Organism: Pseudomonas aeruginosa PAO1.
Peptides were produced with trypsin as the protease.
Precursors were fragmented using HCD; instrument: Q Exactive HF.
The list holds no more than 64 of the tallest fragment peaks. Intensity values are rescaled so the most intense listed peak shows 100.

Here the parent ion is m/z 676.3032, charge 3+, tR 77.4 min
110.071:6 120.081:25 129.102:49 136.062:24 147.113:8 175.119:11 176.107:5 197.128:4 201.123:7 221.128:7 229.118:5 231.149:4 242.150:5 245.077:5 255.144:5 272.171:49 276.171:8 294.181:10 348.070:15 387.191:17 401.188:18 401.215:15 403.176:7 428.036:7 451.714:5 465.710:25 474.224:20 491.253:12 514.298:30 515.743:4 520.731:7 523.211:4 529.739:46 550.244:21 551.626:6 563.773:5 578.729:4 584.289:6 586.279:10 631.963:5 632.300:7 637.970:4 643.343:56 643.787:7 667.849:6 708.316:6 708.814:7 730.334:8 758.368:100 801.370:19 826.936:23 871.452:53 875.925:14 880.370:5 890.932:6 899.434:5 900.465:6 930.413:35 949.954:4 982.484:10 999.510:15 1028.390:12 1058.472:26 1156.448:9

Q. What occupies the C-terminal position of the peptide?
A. It is arginine (R).

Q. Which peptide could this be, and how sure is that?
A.
  MDRFPT[Phospho]AEQLDELEPR [secure]

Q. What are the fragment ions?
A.
120.081 → F immonium
175.119 → y1
201.123 → int LD-CO
229.118 → int LD
242.150 → int QL
245.077 → int DE
255.144 → y2-NH3
272.171 → y2
401.188 → b7-H3PO4 2+
401.215 → y3
403.176 → b3
465.710 → b8-H3PO4 2+
491.253 → y8-H2O 2+
514.298 → y4
529.739 → b9-H3PO4 2+
550.244 → b4
578.729 → b9 2+
586.279 → b10-H3PO4 2+
643.343 → y5
708.316 → b12-H3PO4 2+
708.814 → b12-H3PO4 2+ iso1
730.334 → b6-H3PO4
758.368 → y6
801.370 → b7-H3PO4
871.452 → y7
899.434 → y15-H3PO4 2+
930.413 → b8-H3PO4
982.484 → y8-NH3
999.510 → y8
1028.390 → b8
1058.472 → b9-H3PO4
1156.448 → b9